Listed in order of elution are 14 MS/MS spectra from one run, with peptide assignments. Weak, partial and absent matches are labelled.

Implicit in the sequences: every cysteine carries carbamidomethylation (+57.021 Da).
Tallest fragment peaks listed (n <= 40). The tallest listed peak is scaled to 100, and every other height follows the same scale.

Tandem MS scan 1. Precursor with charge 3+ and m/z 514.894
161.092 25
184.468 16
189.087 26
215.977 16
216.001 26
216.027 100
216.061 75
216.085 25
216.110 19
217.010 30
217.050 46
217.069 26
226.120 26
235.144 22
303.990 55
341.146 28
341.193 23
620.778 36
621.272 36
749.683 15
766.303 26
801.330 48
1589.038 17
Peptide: TSNPQDVTEDDGHK [0.90]
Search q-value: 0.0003
Labelled peaks:
161.092 25 a2
184.468 16 unknown
189.087 26 b2
215.977 16 unknown
216.001 26 unknown
216.027 100 unknown
216.061 75 unknown
216.085 25 unknown
216.110 19 unknown
217.010 30 unknown
217.050 46 unknown
217.069 26 unknown
226.120 26 unknown
235.144 22 unknown
303.990 55 unknown
341.146 28 PQD internal
341.193 23 y3
620.778 36 y11^2
621.272 36 unknown
749.683 15 unknown
766.303 26 unknown
801.330 48 y7
1589.038 17 unknown

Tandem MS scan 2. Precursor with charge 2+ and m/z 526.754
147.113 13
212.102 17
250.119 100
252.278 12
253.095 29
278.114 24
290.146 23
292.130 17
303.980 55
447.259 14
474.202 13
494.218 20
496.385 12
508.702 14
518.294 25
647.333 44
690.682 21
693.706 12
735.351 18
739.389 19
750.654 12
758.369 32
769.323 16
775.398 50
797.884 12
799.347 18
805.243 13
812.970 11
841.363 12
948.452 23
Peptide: NYQEAAASAK [0.99]
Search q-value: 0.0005
Labelled peaks:
147.113 13 y1
212.102 17 unknown
250.119 100 a2
252.278 12 unknown
253.095 29 unknown
278.114 24 b2
290.146 23 unknown
292.130 17 YQ internal
303.980 55 unknown
447.259 14 y5
474.202 13 unknown
494.218 20 unknown
496.385 12 unknown
508.702 14 unknown
518.294 25 y6
647.333 44 y7
690.682 21 unknown
693.706 12 unknown
735.351 18 unknown
739.389 19 unknown
750.654 12 unknown
758.369 32 y8-NH3
769.323 16 unknown
775.398 50 y8
797.884 12 unknown
799.347 18 unknown
805.243 13 unknown
812.970 11 unknown
841.363 12 unknown
948.452 23 unknown

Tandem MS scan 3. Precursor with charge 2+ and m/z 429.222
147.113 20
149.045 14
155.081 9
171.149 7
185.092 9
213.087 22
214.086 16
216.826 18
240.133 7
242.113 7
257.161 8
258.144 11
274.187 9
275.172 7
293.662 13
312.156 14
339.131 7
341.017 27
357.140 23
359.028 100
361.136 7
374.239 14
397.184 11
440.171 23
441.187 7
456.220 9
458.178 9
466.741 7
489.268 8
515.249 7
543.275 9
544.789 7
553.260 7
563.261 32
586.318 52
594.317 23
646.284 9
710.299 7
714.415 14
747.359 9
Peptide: DPLQAADK [0.90]
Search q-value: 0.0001
Labelled peaks:
147.113 20 y1
149.045 14 unknown
155.081 9 unknown
171.149 7 unknown
185.092 9 a2
213.087 22 b2
214.086 16 unknown
216.826 18 unknown
240.133 7 unknown
242.113 7 unknown
257.161 8 unknown
258.144 11 unknown
274.187 9 unknown
275.172 7 unknown
293.662 13 unknown
312.156 14 unknown
339.131 7 unknown
341.017 27 unknown
357.140 23 unknown
359.028 100 unknown
361.136 7 unknown
374.239 14 unknown
397.184 11 unknown
440.171 23 unknown
441.187 7 unknown
456.220 9 unknown
458.178 9 unknown
466.741 7 unknown
489.268 8 unknown
515.249 7 y5-NH3
543.275 9 unknown
544.789 7 unknown
553.260 7 unknown
563.261 32 unknown
586.318 52 unknown
594.317 23 unknown
646.284 9 unknown
710.299 7 unknown
714.415 14 unknown
747.359 9 unknown

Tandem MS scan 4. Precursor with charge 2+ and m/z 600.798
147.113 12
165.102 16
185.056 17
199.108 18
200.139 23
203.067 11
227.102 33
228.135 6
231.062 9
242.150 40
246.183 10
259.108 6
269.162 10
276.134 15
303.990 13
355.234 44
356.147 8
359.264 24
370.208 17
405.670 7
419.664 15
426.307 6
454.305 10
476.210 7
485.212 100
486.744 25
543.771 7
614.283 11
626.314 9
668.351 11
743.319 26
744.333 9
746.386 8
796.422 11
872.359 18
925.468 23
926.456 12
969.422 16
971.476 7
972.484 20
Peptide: FQEAVTSYQK [0.90]
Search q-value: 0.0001
Labelled peaks:
147.113 12 y1
165.102 16 unknown
185.056 17 unknown
199.108 18 unknown
200.139 23 unknown
203.067 11 unknown
227.102 33 unknown
228.135 6 unknown
231.062 9 unknown
242.150 40 unknown
246.183 10 unknown
259.108 6 b2-NH3
269.162 10 unknown
276.134 15 b2
303.990 13 unknown
355.234 44 unknown
356.147 8 unknown
359.264 24 unknown
370.208 17 unknown
405.670 7 unknown
419.664 15 unknown
426.307 6 unknown
454.305 10 unknown
476.210 7 b4
485.212 100 unknown
486.744 25 unknown
543.771 7 unknown
614.283 11 unknown
626.314 9 y5
668.351 11 unknown
743.319 26 unknown
744.333 9 unknown
746.386 8 unknown
796.422 11 y7
872.359 18 unknown
925.468 23 y8
926.456 12 unknown
969.422 16 unknown
971.476 7 unknown
972.484 20 unknown
Likely co-fragmented peptide: DDPEEEDTHL (2+), giving b2 at 231.062; y2 at 269.162; y3 at 370.208; y6 at 743.319; y7 at 872.359; y8 at 969.422

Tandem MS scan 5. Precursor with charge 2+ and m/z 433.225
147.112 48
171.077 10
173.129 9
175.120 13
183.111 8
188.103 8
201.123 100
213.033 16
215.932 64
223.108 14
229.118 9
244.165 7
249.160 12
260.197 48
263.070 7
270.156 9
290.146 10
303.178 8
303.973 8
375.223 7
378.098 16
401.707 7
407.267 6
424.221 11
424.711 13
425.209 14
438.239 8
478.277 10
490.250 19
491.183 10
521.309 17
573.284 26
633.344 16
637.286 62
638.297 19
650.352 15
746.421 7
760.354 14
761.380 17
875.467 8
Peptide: NTENFLK [0.99]
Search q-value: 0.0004
Labelled peaks:
147.112 48 y1
171.077 10 unknown
173.129 9 unknown
175.120 13 unknown
183.111 8 unknown
188.103 8 a2
201.123 100 unknown
213.033 16 unknown
215.932 64 unknown
223.108 14 unknown
229.118 9 unknown
244.165 7 unknown
249.160 12 unknown
260.197 48 y2
263.070 7 unknown
270.156 9 unknown
290.146 10 unknown
303.178 8 unknown
303.973 8 unknown
375.223 7 unknown
378.098 16 unknown
401.707 7 unknown
407.267 6 y3
424.221 11 p-H2O^2
424.711 13 p-NH3^2
425.209 14 p-NH3^2 M+1
438.239 8 unknown
478.277 10 unknown
490.250 19 unknown
491.183 10 unknown
521.309 17 y4
573.284 26 unknown
633.344 16 unknown
637.286 62 unknown
638.297 19 unknown
650.352 15 y5
746.421 7 unknown
760.354 14 unknown
761.380 17 unknown
875.467 8 unknown

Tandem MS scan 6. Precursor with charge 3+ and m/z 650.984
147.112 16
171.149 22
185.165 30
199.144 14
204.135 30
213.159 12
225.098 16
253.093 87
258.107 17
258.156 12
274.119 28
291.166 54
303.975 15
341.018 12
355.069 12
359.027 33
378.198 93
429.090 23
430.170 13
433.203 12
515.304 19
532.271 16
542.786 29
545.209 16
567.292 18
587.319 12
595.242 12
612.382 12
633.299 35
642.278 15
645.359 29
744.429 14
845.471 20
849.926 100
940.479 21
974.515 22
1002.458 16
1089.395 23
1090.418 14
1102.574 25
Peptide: DHPLMDDSVTPIDSRPR [0.60]; none of these [0.40]
Labelled peaks:
147.112 16 unknown
171.149 22 unknown
185.165 30 unknown
199.144 14 unknown
204.135 30 unknown
213.159 12 unknown
225.098 16 a2
253.093 87 b2
258.107 17 unknown
258.156 12 y4^2
274.119 28 unknown
291.166 54 unknown
303.975 15 unknown
341.018 12 unknown
355.069 12 unknown
359.027 33 unknown
378.198 93 unknown
429.090 23 unknown
430.170 13 unknown
433.203 12 unknown
515.304 19 y4
532.271 16 unknown
542.786 29 unknown
545.209 16 unknown
567.292 18 unknown
587.319 12 unknown
595.242 12 unknown
612.382 12 unknown
633.299 35 unknown
642.278 15 unknown
645.359 29 unknown
744.429 14 unknown
845.471 20 unknown
849.926 100 y15^2
940.479 21 unknown
974.515 22 unknown
1002.458 16 unknown
1089.395 23 unknown
1090.418 14 unknown
1102.574 25 unknown
Likely co-fragmented peptide: VVQETVLVEER (2+), giving b2 at 199.144; y3 at 433.203; y4 at 532.271; y5 at 645.359; y6 at 744.429; y7 at 845.471; y8 at 974.515; y9 at 1102.574

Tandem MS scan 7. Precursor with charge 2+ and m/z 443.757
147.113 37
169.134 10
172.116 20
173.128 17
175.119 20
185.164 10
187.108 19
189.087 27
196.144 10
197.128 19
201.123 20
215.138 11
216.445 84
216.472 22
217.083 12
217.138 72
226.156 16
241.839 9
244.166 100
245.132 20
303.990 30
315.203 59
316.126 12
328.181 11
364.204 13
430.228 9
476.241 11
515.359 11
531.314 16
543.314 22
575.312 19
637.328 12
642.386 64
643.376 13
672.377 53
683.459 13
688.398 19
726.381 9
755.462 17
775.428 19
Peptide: MLVIDPAK [0.70]; MLVLDPAK [0.25]
Labelled peaks (top candidate):
147.113 37 y1
169.134 10 unknown
172.116 20 unknown
173.128 17 unknown
175.119 20 unknown
185.164 10 unknown
187.108 19 unknown
189.087 27 unknown
196.144 10 unknown
197.128 19 unknown
201.123 20 y2-NH3
215.138 11 unknown
216.445 84 unknown
216.472 22 unknown
217.083 12 unknown
217.138 72 a2
226.156 16 unknown
241.839 9 unknown
244.166 100 unknown
245.132 20 b2
303.990 30 unknown
315.203 59 y3
316.126 12 unknown
328.181 11 unknown
364.204 13 unknown
430.228 9 y4
476.241 11 unknown
515.359 11 unknown
531.314 16 unknown
543.314 22 y5
575.312 19 unknown
637.328 12 unknown
642.386 64 y6
643.376 13 unknown
672.377 53 unknown
683.459 13 unknown
688.398 19 unknown
726.381 9 unknown
755.462 17 y7
775.428 19 unknown

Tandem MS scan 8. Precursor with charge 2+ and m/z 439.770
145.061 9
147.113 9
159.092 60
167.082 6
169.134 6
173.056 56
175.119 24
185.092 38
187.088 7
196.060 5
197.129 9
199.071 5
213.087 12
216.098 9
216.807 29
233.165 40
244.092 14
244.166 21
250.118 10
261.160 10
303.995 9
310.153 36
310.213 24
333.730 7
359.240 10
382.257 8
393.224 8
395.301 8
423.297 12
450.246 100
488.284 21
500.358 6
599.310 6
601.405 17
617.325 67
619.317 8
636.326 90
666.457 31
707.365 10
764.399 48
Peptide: DPPVLIPK [0.90]
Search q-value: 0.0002
Labelled peaks:
145.061 9 unknown
147.113 9 y1
159.092 60 unknown
167.082 6 unknown
169.134 6 unknown
173.056 56 unknown
175.119 24 unknown
185.092 38 a2
187.088 7 unknown
196.060 5 unknown
197.129 9 unknown
199.071 5 unknown
213.087 12 b2
216.098 9 unknown
216.807 29 unknown
233.165 40 unknown
244.092 14 unknown
244.166 21 y2
250.118 10 unknown
261.160 10 unknown
303.995 9 unknown
310.153 36 unknown
310.213 24 unknown
333.730 7 y6^2
359.240 10 unknown
382.257 8 y7^2
393.224 8 unknown
395.301 8 unknown
423.297 12 unknown
450.246 100 unknown
488.284 21 unknown
500.358 6 unknown
599.310 6 unknown
601.405 17 unknown
617.325 67 unknown
619.317 8 unknown
636.326 90 unknown
666.457 31 y6
707.365 10 unknown
764.399 48 unknown

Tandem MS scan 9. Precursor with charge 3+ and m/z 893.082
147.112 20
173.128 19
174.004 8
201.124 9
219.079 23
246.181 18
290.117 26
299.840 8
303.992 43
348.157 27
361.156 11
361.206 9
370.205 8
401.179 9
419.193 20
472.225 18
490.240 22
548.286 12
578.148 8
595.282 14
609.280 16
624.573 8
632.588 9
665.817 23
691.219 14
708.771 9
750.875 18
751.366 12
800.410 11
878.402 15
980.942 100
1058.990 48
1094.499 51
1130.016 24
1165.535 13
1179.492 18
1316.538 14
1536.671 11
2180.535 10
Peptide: SIM(+15.99)AAAGVPVVEGYHGEDQSDQCLK [0.90]
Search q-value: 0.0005
Labelled peaks:
147.112 20 y1
173.128 19 a2
174.004 8 unknown
201.124 9 b2
219.079 23 M(+15.99)A internal
246.181 18 unknown
290.117 26 M(+15.99)AA internal
299.840 8 unknown
303.992 43 unknown
348.157 27 b3
361.156 11 M(+15.99)AAA internal
361.206 9 unknown
370.205 8 unknown
401.179 9 b4-H2O
419.193 20 b4
472.225 18 b5-H2O
490.240 22 unknown
548.286 12 y4
578.148 8 unknown
595.282 14 unknown
609.280 16 unknown
624.573 8 unknown
632.588 9 unknown
665.817 23 unknown
691.219 14 unknown
708.771 9 unknown
750.875 18 unknown
751.366 12 unknown
800.410 11 unknown
878.402 15 y7
980.942 100 y17^2
1058.990 48 y19^2
1094.499 51 y20^2
1130.016 24 y21^2
1165.535 13 y22^2
1179.492 18 y10
1316.538 14 y11
1536.671 11 unknown
2180.535 10 unknown

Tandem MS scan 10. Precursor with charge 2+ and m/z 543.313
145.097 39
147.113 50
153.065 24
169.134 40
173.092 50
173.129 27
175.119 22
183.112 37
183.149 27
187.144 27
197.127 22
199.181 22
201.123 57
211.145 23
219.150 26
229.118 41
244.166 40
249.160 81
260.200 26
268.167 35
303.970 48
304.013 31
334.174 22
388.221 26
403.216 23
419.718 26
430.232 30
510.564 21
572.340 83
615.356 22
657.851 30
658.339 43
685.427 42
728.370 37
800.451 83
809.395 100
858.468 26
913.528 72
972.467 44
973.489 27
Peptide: ATLDIALGSPK [0.99]
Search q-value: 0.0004
Labelled peaks:
145.097 39 a2
147.113 50 y1
153.065 24 unknown
169.134 40 unknown
173.092 50 b2
173.129 27 unknown
175.119 22 unknown
183.112 37 unknown
183.149 27 unknown
187.144 27 unknown
197.127 22 unknown
199.181 22 unknown
201.123 57 unknown
211.145 23 unknown
219.150 26 unknown
229.118 41 unknown
244.166 40 y2
249.160 81 unknown
260.200 26 unknown
268.167 35 b3-H2O
303.970 48 unknown
304.013 31 unknown
334.174 22 unknown
388.221 26 y4
403.216 23 unknown
419.718 26 unknown
430.232 30 unknown
510.564 21 unknown
572.340 83 y6
615.356 22 unknown
657.851 30 unknown
658.339 43 unknown
685.427 42 y7
728.370 37 unknown
800.451 83 y8
809.395 100 unknown
858.468 26 unknown
913.528 72 y9
972.467 44 unknown
973.489 27 unknown

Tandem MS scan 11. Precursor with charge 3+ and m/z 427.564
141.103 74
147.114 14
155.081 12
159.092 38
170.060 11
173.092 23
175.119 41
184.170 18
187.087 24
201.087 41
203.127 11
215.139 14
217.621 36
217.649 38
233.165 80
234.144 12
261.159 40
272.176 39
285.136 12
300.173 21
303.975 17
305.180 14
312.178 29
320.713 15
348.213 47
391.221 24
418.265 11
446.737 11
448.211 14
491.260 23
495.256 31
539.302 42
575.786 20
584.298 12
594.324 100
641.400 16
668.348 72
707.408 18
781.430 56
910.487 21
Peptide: LWAEIENLHR [0.99]
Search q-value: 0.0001
Labelled peaks:
141.103 74 unknown
147.114 14 unknown
155.081 12 unknown
159.092 38 imm W
170.060 11 unknown
173.092 23 unknown
175.119 41 y1
184.170 18 unknown
187.087 24 unknown
201.087 41 unknown
203.127 11 unknown
215.139 14 unknown
217.621 36 unknown
217.649 38 unknown
233.165 80 unknown
234.144 12 unknown
261.159 40 unknown
272.176 39 a2
285.136 12 unknown
300.173 21 b2
303.975 17 unknown
305.180 14 unknown
312.178 29 y2
320.713 15 unknown
348.213 47 unknown
391.221 24 y6^2
418.265 11 unknown
446.737 11 y7-H2O^2
448.211 14 unknown
491.260 23 y8^2
495.256 31 unknown
539.302 42 y4
575.786 20 y9-NH3^2
584.298 12 y9^2
594.324 100 unknown
641.400 16 unknown
668.348 72 y5
707.408 18 unknown
781.430 56 y6
910.487 21 y7

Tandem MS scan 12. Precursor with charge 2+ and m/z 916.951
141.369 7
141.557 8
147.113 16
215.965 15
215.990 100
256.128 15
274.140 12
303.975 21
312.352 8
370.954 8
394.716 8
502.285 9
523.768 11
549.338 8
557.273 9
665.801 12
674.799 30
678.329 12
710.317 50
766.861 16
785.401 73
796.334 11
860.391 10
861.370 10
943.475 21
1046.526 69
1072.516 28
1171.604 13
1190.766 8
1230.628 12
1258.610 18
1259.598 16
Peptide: SSVLGMSVESAPPVSEEK [0.90]
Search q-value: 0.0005
Labelled peaks:
141.369 7 unknown
141.557 8 unknown
147.113 16 y1
215.965 15 unknown
215.990 100 unknown
256.128 15 b3-H2O
274.140 12 b3
303.975 21 unknown
312.352 8 unknown
370.954 8 unknown
394.716 8 unknown
502.285 9 unknown
523.768 11 unknown
549.338 8 unknown
557.273 9 b6-H2O
665.801 12 unknown
674.799 30 unknown
678.329 12 unknown
710.317 50 unknown
766.861 16 unknown
785.401 73 y7
796.334 11 unknown
860.391 10 unknown
861.370 10 unknown
943.475 21 y9
1046.526 69 unknown
1072.516 28 y10
1171.604 13 unknown
1190.766 8 unknown
1230.628 12 unknown
1258.610 18 y12
1259.598 16 unknown

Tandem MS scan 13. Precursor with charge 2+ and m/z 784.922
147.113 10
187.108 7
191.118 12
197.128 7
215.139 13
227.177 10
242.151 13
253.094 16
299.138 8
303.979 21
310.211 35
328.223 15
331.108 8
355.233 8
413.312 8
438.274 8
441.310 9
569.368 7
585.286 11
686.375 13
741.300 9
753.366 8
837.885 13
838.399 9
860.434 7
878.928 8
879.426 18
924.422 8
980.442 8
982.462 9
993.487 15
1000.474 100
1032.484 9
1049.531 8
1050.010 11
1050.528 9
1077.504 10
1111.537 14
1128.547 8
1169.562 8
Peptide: LTLLQPGCPEAEIK [0.90]
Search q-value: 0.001
Labelled peaks:
147.113 10 y1
187.108 7 unknown
191.118 12 unknown
197.128 7 b2-H2O
215.139 13 b2
227.177 10 LL internal
242.151 13 LQ internal
253.094 16 unknown
299.138 8 unknown
303.979 21 unknown
310.211 35 b3-H2O
328.223 15 b3
331.108 8 unknown
355.233 8 LLQ internal
413.312 8 a4
438.274 8 unknown
441.310 9 b4
569.368 7 b5
585.286 11 unknown
686.375 13 y6
741.300 9 unknown
753.366 8 unknown
837.885 13 unknown
838.399 9 unknown
860.434 7 unknown
878.928 8 unknown
879.426 18 unknown
924.422 8 unknown
980.442 8 unknown
982.462 9 y9-H2O
993.487 15 unknown
1000.474 100 y9
1032.484 9 unknown
1049.531 8 unknown
1050.010 11 unknown
1050.528 9 unknown
1077.504 10 unknown
1111.537 14 unknown
1128.547 8 y10
1169.562 8 unknown

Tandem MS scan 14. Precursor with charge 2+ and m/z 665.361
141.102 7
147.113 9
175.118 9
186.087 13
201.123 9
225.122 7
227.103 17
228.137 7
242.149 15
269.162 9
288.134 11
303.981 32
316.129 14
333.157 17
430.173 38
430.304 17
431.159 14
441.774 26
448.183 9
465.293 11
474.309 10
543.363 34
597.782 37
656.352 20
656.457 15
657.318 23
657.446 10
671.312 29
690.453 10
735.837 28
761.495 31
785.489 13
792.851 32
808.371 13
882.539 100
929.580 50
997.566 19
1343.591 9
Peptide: QGFDPEIAALIR [0.99]
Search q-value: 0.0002
Labelled peaks:
141.102 7 unknown
147.113 9 unknown
175.118 9 y1
186.087 13 b2
201.123 9 unknown
225.122 7 unknown
227.103 17 PE internal
228.137 7 unknown
242.149 15 unknown
269.162 9 unknown
288.134 11 unknown
303.981 32 unknown
316.129 14 b3-NH3
333.157 17 b3
430.173 38 b4-H2O
430.304 17 unknown
431.159 14 b4-NH3
441.774 26 y8^2
448.183 9 b4
465.293 11 unknown
474.309 10 unknown
543.363 34 y5
597.782 37 unknown
656.352 20 p-H2O^2
656.457 15 unknown
657.318 23 unknown
657.446 10 unknown
671.312 29 unknown
690.453 10 unknown
735.837 28 unknown
761.495 31 unknown
785.489 13 y7
792.851 32 unknown
808.371 13 unknown
882.539 100 y8
929.580 50 unknown
997.566 19 y9
1343.591 9 unknown
Likely co-fragmented peptide: IQYHEHVTEGFENM(+15.99)PAAFIGLLK (4+), giving y1 at 147.113; b2 at 242.149; y4 at 430.304; b5 at 671.312; y6 at 690.453; y7 at 761.495; b6 at 808.371; y9 at 929.580

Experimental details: The sample comes from Bos taurus. Conditions of this sample: material: hypothalamic arcuate nucleus. The protein sample was treated with trypsin for digestion. MS2 spectra: HCD, acquired on Q Exactive HF.